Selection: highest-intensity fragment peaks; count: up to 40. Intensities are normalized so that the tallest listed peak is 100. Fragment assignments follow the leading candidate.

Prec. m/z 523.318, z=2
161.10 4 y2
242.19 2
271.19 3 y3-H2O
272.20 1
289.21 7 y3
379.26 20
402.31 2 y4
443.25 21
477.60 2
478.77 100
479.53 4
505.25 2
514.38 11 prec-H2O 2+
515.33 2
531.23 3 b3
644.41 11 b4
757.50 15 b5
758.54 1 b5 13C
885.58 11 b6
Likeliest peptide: [TMT6plex]-MAVLIQAA
Assignment confidence: confident, 99%
PTMs: a TMT 6/10/11-plex tag on the N-terminus
Monoisotopic mass: 1044.6204 Da
Precursor neutral mass: 1044.621 Da
Order not shown by the fragments: M1-V3

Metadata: The sample originates from Paratrimastix pyriformis. The digest was prepared with trypsin. MS/MS on Orbitrap Fusion, fragmentation by CID. The fragment scans are low resolution (about ±0.5 m/z).